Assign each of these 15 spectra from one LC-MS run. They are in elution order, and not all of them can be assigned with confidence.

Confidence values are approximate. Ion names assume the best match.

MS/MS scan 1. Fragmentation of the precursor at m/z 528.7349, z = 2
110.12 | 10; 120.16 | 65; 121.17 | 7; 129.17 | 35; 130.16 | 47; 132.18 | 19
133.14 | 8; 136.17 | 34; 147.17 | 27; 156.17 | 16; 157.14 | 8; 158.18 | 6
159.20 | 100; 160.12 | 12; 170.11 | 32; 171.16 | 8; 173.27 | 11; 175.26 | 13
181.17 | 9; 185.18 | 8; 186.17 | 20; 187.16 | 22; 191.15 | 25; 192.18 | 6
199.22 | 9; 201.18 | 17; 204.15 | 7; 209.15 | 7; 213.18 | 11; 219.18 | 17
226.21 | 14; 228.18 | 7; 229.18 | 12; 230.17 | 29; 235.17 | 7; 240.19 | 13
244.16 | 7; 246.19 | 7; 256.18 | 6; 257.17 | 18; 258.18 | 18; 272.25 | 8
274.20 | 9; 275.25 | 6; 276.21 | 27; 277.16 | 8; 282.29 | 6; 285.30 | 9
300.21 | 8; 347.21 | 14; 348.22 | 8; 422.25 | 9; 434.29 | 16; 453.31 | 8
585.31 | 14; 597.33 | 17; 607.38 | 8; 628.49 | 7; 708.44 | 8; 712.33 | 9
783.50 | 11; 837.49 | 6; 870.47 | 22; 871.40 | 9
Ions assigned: y1-18 = 129.17, y1-17 = 130.16, imm Y = 136.17, y1 = 147.17, a2 = 246.19, b2-18 = 256.18, b2 = 274.20, y2 = 276.21, y3 = 347.21, y4 = 434.29, y5 = 597.33, y6 = 712.33, y7 = 783.50, y8 = 870.47, y8 isotope = 871.40
First choice: WSADYSAEK
Probability: 99%
Next best: none in contention

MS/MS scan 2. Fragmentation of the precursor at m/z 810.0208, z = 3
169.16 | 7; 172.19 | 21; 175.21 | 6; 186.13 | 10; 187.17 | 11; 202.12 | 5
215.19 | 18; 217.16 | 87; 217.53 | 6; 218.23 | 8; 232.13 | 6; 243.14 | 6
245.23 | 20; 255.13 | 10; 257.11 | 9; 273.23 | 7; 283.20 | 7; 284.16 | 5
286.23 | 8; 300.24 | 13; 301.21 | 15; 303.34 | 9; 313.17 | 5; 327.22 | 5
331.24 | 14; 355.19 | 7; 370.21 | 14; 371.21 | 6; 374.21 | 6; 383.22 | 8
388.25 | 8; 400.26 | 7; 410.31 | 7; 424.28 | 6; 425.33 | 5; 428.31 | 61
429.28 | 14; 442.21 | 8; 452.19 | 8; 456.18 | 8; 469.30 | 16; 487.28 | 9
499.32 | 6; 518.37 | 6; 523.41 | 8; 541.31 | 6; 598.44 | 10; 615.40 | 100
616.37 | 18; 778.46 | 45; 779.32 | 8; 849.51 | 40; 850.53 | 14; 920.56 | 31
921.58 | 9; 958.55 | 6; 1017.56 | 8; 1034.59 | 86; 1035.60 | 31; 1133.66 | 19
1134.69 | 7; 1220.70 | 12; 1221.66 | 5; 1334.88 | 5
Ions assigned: a2 = 217.16, b2 = 245.23, y3-18 = 313.17, y3 = 331.24, b3 = 374.21, y4-18 = 410.31, y4 = 428.31, y4 isotope = 429.28, y5 = 499.32, y11 = 958.55
First choice: MLEGGDDVMEHQQGSGGSNAPPSK
Probability: 90%
Next best: none in contention

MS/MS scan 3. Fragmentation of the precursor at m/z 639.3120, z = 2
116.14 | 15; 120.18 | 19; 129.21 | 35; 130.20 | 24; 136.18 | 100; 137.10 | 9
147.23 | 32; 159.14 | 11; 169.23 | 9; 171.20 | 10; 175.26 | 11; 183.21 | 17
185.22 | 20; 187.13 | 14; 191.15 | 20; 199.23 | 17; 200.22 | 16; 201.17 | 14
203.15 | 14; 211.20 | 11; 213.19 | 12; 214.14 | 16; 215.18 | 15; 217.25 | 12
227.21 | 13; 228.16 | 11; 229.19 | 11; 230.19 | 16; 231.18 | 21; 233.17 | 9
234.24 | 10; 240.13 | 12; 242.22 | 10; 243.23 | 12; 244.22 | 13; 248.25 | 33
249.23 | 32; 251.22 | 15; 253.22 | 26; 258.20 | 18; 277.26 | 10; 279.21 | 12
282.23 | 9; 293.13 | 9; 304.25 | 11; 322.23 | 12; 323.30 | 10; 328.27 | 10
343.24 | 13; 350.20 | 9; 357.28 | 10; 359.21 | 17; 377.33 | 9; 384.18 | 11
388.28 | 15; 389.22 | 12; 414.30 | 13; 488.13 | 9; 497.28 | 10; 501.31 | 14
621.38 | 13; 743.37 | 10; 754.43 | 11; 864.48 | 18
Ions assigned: y1-18 = 129.21, y1 = 147.23, y2-18 = 230.19, y2-17 = 231.18, y2 = 248.25, b2 = 277.26, y3-18 = 359.21, y3 = 377.33, b3 = 414.30, a4 or y8^2 = 501.31, y7 = 864.48
First choice: YLHDMLQETK
Probability: 99%
Next best: none in contention

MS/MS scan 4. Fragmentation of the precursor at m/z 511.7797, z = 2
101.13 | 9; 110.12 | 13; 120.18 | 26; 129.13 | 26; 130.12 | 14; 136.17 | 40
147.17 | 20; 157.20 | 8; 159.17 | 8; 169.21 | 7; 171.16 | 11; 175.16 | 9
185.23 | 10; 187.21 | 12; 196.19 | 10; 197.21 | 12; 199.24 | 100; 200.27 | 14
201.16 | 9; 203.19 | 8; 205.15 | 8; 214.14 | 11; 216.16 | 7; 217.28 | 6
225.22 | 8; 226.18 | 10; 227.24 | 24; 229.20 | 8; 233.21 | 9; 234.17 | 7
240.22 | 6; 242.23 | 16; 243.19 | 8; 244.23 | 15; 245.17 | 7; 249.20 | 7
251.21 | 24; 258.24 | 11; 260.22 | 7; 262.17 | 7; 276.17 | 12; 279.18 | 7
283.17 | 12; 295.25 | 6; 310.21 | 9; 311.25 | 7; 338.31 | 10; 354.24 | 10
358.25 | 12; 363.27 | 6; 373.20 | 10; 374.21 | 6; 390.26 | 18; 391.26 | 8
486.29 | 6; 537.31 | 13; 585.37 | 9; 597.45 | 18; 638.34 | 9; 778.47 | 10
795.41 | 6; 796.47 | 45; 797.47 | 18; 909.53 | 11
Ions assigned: imm F = 120.18, y1-18 = 129.13, y1 = 147.17, a2 = 199.24, b2 = 227.24, y2-18 = 258.24, y4-18^2 = 260.22, y2 = 276.17, y3-17 = 373.20, y3 = 390.26, b5 = 486.29, y4 = 537.31, y5 = 638.34, y7 = 796.47, y7 isotope = 797.47, y8 = 909.53
First choice: LLGTTFNEK
Probability: 99%
Next best: none in contention

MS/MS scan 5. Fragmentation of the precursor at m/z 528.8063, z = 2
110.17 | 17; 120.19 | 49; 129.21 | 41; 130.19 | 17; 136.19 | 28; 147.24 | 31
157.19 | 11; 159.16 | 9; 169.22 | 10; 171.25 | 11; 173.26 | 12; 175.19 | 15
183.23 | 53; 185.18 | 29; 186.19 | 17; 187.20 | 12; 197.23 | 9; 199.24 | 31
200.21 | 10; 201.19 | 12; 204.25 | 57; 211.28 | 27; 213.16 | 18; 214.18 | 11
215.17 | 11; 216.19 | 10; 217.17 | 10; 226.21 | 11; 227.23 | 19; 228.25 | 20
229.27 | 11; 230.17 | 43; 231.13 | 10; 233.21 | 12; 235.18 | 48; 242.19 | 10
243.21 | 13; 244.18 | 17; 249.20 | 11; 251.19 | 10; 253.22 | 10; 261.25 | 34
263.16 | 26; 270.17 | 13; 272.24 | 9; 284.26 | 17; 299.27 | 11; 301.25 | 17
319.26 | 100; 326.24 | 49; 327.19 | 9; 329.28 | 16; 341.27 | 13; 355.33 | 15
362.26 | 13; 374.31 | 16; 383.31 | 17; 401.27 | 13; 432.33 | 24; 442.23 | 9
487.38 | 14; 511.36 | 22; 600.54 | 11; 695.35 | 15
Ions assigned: y1-18 = 129.21, y1 = 147.24, b2-17 = 213.16, b2 = 230.17, y2-18 = 243.21, y2-17 or y4^2 = 244.18, y2 = 261.25, a3 = 301.25, b3 = 329.28, y3 = 374.31, y4 = 487.38, y5 = 600.54
First choice: DNVQILINK
Probability: 99%
Next best: none in contention

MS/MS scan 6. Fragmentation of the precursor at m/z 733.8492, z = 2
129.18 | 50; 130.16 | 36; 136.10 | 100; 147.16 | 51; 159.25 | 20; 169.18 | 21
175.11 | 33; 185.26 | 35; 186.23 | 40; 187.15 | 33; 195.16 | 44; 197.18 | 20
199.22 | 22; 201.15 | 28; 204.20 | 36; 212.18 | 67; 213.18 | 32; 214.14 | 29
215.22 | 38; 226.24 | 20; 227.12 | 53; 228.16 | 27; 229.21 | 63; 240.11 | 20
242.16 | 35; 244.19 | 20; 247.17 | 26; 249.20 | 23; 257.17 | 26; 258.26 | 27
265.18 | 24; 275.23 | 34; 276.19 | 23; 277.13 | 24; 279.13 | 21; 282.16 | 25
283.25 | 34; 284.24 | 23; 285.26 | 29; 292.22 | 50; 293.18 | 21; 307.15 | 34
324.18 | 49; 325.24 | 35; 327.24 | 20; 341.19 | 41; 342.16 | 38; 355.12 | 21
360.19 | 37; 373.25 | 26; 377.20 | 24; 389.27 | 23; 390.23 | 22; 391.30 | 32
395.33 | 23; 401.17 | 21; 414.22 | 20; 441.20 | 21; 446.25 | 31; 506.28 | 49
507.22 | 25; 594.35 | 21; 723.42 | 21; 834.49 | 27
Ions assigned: y1-18 = 129.18, imm Y = 136.10, y1 = 147.16, b2-17 = 195.16, y2 = 204.20, b2 = 212.18, y3-18 = 257.17, y3 = 275.23, b3-17 = 324.18, b3 = 341.19, y4 = 389.27, y5 = 446.25
First choice: NPEYIQEFGNAGK
Probability: 99%
Next best: none in contention

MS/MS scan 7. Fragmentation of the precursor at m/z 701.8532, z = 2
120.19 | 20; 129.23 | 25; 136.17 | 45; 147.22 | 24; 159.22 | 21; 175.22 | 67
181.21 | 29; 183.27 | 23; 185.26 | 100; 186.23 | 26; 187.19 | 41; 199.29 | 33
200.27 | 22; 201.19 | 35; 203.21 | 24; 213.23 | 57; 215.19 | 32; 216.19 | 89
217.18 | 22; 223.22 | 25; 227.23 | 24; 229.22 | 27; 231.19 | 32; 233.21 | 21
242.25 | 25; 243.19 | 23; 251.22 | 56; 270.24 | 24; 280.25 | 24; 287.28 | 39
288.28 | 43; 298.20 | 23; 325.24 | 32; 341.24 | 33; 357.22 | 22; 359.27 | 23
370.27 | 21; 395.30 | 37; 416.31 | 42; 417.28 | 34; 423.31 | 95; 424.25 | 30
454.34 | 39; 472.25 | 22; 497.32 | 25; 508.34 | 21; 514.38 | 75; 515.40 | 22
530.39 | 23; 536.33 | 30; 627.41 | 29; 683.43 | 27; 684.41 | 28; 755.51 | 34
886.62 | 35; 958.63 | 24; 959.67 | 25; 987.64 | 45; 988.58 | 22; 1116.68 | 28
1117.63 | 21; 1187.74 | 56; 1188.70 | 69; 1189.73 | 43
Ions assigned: y1 = 175.22, b2 = 216.19, b3-17 = 270.24, b3 = 287.28, b4 = 416.31, y4-17 = 497.32, y4 = 514.38, y4 isotope = 515.40, y5 = 627.41, y6 = 755.51, y7 = 886.62, y8 = 987.64, y8 isotope = 988.58, y9 = 1116.68, y9 isotope = 1117.63, y10 = 1187.74
First choice: SQAETMQLPIER
Probability: 99%
Next best: none in contention

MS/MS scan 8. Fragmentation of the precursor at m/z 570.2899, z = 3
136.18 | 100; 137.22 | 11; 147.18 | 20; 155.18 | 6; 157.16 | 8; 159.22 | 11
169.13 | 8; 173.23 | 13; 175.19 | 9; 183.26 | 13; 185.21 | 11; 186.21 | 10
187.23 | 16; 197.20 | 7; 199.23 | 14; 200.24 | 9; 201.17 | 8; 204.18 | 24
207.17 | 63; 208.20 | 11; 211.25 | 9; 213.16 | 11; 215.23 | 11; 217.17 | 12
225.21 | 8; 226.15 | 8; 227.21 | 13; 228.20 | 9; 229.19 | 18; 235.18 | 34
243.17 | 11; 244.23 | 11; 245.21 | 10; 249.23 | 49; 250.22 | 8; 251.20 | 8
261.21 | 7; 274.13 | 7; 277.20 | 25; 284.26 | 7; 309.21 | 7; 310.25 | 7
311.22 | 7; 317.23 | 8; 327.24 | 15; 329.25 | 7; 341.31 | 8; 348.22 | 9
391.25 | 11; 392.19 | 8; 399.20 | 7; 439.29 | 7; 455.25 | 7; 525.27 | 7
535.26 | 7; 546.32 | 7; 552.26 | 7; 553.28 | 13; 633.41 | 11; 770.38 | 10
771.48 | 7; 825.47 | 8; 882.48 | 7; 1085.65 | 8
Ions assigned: imm Y = 136.18, y1 = 147.18, y3^2 = 159.22, y2-17 = 187.23, y2 = 204.18, a2 = 207.17, b2-18 = 217.17, b2 = 235.18, y3 = 317.23, b3 = 348.22, y6 = 546.32, y7 = 633.41, y8 = 770.38, y11 = 1085.65
First choice: AYLYLDEAHSTGALGK
Probability: 99%
Next best: none in contention

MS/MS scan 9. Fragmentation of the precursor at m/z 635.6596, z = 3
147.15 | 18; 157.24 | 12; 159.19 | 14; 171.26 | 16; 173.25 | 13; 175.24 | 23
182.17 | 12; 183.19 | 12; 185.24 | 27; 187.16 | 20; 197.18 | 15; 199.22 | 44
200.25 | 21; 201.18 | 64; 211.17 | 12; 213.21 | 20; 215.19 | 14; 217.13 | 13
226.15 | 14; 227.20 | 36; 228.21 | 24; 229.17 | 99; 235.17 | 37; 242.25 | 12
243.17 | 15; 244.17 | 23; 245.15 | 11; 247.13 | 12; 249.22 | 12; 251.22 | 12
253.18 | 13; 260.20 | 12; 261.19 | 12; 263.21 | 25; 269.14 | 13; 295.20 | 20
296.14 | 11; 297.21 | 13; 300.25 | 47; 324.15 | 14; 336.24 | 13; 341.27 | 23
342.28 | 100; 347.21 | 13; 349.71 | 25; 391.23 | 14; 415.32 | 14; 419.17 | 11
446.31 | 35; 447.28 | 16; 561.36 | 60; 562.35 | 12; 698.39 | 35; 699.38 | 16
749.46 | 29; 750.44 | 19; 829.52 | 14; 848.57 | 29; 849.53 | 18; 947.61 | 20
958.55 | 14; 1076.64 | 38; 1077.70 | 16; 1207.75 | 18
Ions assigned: y1 = 175.24, a2 = 197.18, y2-17 = 229.17, b5^2 = 269.14, b3 = 324.15, y3 = 347.21, y6^2 = 349.71, y7^2 = 415.32, y4 = 446.31, y5 = 561.36, y5 isotope = 562.35, y6 = 698.39, y6 isotope = 699.38, b7 = 749.46, b7 isotope = 750.44, y7 = 829.52, b8 = 848.57, b8 isotope = 849.53, b9 = 947.61, y8 = 958.55, b10 = 1076.64, b10 isotope = 1077.70, b11 = 1207.75
First choice: (-17.03)-QLVGRPDVVEMHDVTAR
Probability: 99%
Next best: none in contention

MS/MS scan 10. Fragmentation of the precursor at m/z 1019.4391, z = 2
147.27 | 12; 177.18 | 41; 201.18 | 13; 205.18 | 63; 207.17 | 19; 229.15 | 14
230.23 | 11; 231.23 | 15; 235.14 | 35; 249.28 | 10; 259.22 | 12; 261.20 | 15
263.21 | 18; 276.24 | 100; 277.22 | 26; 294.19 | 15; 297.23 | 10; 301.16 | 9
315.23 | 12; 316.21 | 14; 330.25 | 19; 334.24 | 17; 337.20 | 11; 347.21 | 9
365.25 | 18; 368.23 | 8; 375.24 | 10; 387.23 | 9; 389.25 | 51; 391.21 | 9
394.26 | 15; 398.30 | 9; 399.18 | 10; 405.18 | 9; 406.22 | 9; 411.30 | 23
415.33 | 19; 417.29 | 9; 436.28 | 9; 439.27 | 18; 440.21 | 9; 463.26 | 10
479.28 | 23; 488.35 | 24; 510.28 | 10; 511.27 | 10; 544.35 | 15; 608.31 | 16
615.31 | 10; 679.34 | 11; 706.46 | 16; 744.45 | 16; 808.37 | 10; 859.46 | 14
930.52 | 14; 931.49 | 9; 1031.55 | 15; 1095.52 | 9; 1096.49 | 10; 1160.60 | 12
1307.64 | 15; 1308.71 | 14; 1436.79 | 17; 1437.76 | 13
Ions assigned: y1 = 147.27, a2 = 177.18, b2 = 205.18, b3 or y2-18 = 276.24, y2 = 294.19, y3-18 = 347.21, y3 = 365.25, a4 = 411.30, b4 = 439.27, y4 = 479.28, a5 = 510.28, y5 = 608.31, y6 = 679.34, y7 = 808.37, y10 = 1095.52
First choice: GFAYVEFETADEAENAM(+15.99)K
Probability: 99%
Next best: none in contention

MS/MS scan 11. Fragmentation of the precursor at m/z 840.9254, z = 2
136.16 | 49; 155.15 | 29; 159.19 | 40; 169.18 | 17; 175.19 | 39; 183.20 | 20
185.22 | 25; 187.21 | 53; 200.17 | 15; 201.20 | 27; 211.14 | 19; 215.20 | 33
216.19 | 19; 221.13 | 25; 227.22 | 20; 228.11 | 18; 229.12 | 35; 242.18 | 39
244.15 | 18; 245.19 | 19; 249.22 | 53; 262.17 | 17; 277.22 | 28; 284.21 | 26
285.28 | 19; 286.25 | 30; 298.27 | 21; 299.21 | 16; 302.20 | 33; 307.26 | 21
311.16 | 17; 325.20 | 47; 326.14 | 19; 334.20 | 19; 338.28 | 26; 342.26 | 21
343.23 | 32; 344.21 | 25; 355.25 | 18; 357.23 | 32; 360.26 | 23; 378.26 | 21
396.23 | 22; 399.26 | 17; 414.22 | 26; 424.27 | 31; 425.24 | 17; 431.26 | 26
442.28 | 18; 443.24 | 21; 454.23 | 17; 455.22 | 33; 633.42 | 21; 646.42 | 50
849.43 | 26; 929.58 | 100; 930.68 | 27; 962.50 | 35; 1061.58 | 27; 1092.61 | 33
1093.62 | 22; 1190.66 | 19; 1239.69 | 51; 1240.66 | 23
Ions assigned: y1 = 175.19, a2 = 249.22, b2 = 277.22, y2-17 = 286.25, b3-18 = 360.26, b3 = 378.26, y3-17 = 414.22, y3 = 431.26, y5 = 633.42, y7 = 849.43, y8 = 962.50, y9 = 1061.58, y10 = 1190.66
First choice: YLTLEVLSESDQQR
Probability: 99%
Next best: none in contention

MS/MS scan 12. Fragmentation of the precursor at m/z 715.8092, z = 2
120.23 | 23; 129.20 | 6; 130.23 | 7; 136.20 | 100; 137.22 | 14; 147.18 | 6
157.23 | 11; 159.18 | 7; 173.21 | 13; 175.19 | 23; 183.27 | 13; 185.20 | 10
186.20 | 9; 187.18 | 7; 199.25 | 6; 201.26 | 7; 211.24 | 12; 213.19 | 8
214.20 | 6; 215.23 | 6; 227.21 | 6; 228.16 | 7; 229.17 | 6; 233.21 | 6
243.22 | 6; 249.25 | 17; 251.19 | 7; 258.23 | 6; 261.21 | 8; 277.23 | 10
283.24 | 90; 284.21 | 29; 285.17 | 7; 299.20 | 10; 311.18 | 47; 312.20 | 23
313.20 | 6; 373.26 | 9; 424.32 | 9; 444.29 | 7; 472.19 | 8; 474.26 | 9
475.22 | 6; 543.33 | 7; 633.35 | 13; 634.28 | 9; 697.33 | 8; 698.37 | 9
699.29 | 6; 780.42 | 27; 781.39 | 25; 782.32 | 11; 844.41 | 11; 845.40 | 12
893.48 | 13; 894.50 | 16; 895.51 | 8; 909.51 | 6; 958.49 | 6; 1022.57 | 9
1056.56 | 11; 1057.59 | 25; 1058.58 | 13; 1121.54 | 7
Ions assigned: imm F = 120.23, y1-18 = 157.23, y1 = 175.19, a2 = 283.24, b2 = 311.18, b3 = 474.26, y5 = 697.33, y6 = 844.41
First choice: YFYLFM(+15.99)EMDR
Probability: 65%
Next best: YFYLFMEM(+15.99)DR (prob. 35%)

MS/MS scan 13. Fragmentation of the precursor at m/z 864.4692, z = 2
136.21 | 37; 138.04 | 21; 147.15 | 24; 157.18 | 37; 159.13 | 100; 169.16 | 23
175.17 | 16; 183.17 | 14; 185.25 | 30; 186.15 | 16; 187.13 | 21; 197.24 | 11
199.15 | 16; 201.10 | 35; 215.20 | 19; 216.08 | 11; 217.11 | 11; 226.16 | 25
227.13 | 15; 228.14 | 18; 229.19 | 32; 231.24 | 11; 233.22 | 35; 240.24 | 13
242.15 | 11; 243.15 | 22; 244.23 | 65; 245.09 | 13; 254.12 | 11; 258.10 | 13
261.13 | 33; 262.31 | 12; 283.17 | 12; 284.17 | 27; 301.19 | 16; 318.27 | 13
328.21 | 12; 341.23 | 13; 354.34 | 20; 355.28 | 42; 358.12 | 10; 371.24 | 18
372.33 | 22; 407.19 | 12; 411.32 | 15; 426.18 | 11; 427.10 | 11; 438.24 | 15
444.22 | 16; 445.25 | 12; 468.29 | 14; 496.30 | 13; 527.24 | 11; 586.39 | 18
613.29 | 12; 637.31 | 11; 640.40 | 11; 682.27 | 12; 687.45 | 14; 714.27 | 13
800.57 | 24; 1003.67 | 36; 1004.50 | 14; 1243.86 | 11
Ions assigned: y1 = 147.15, a2 = 157.18, imm W = 159.13, b2 = 185.25, y2-18 = 226.16, y2 = 244.23, y3-18 = 354.34, y3-17 = 355.28, b3 = 371.24, y3 = 372.33, b4-17 or y4-17 = 468.29, y5 = 586.39, y6 = 687.45, b6 = 714.27, y7 = 800.57
First choice: AIWNNDTILTTIQPK
Probability: 99%
Next best: none in contention

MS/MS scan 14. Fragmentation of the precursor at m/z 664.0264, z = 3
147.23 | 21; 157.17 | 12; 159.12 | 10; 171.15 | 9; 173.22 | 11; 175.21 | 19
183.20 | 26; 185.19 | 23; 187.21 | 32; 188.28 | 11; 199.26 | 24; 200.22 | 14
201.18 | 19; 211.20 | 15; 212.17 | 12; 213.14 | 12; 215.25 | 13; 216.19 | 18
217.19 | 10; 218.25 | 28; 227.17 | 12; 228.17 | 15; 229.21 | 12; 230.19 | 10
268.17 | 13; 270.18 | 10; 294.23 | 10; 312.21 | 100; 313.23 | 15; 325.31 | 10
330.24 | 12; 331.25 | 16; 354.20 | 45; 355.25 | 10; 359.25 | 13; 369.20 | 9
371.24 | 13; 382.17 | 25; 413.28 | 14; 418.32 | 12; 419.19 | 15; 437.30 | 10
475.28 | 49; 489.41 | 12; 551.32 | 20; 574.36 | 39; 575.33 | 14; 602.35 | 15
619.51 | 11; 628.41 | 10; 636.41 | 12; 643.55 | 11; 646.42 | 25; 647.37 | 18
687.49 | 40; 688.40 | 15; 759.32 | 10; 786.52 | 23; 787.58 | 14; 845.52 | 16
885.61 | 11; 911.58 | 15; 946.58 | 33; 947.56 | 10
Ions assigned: y1-18 = 157.17, y1 = 175.21, b3-18 = 228.17, y3-17 = 330.24, a4 = 331.25, b4 = 359.25, y4 = 418.32, y5 = 475.28, b10^2 = 489.41, y11^2 = 551.32, y6 = 574.36, y6 isotope = 575.33, y7 = 687.49, y7 isotope = 688.40, b8-18 = 759.32, y8 = 786.52, y8 isotope = 787.58, y9 = 885.61
First choice: TSGLTMDAISQVVLVGAATR
Probability: 90%
Next best: none in contention

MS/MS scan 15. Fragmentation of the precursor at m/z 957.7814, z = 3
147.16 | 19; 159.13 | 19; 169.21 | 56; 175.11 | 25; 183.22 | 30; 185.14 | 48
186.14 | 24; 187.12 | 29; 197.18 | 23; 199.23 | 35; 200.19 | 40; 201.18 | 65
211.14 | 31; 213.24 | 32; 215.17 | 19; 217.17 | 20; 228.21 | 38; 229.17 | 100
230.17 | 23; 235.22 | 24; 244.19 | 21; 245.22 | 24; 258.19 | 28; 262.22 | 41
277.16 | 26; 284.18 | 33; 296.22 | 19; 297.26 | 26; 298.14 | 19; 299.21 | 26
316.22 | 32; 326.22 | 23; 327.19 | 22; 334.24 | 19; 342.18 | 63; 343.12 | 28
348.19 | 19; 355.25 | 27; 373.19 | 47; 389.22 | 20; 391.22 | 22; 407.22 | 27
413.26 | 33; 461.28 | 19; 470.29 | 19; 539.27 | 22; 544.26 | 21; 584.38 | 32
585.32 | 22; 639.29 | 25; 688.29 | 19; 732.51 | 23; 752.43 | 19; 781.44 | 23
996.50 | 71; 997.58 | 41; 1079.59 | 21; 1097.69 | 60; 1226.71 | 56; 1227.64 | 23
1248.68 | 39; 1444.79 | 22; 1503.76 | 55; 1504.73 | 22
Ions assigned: a2 = 159.13, y1 = 175.11, b2 = 187.12, y2-18 = 244.19, y2-17 = 245.22, y2 = 262.22, b3 or y5^2 = 334.24, y6^2 = 391.22, y4 = 539.27, b6-18 = 688.29, y6 = 781.44, b9 = 1079.59, b21^2 = 1248.68
First choice: EGM(+15.99)PFQLFLYVSPVSSEYNQYNSR
Probability: 90%
Next best: none in contention

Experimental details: Species: Apis mellifera. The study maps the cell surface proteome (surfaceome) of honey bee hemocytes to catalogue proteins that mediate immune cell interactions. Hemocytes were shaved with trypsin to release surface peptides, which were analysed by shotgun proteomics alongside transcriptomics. Sample conditions: material: hemocytes; extract: cell-surface tryptic shaving peptides. The proteins had been digested by trypsin. Setup: Orbitrap Exploris 240, HCD. Fragment masses are of low resolution, good to about 0.5 m/z.